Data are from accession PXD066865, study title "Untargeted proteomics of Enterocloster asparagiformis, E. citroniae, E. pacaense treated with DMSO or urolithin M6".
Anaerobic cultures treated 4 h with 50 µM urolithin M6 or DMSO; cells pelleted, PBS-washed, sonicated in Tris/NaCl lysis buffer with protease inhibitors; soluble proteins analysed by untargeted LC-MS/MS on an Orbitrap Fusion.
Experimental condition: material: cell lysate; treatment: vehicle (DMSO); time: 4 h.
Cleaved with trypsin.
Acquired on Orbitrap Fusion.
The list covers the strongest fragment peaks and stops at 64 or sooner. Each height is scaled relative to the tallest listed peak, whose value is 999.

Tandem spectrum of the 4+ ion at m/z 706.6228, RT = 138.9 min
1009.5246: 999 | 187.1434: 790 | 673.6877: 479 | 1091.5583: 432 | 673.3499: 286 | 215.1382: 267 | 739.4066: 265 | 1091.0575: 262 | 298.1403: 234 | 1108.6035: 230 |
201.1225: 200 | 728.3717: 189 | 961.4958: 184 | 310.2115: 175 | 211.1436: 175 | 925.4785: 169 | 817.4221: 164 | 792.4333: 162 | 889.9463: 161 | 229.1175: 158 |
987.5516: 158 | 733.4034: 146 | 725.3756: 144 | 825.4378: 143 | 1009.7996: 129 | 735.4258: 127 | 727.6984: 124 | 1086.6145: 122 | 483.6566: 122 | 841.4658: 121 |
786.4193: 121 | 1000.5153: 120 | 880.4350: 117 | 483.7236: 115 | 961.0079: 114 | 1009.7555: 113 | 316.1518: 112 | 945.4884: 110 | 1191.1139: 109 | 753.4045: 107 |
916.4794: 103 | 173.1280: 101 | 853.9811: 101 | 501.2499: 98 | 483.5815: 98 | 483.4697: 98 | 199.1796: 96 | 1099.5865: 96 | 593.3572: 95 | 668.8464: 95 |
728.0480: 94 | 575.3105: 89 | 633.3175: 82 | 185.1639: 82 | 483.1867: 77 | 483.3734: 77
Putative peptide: TILDSIYPAAESLLADKDGDFKEALK
Certainty: 0.90
Also possible: nothing close
Modified residues: none
Explained intensity: 60%
Bond coverage: 12 of 25
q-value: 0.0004
Protein match: Dihydroxyacetone kinase subunit L (WMQ36_19675, A0ABV1D9Y5)
Location: 127-152
Observed mass: 2822.462 Da
Residues the ladder does not order: T1-I2, L3-D4, S5-I6, S12-L13, D16-D20, F21-K26
Ion assignments:
1009.52: y19^2+
187.14: a2
673.69: y19^3+ iso1
1091.56: y20^2+ iso1
673.35: y19^3+
215.14: b2
1091.06: y20^2+
298.14: int. LDS-H2O
201.12: int. SI
310.21: b3-H2O
925.48: y17^2+
889.95: y16^2+
229.12: int. LD
725.38: y13^2+
825.44: y15^2+
735.43: y6
727.70: y20^3+
1000.52: y19-H2O^2+
961.01: y18^2+
316.15: int. LDS
1191.11: y22^2+
916.48: y17-H2O^2+
173.13: int. SI-CO
668.85: y12^2+
633.32: y11^2+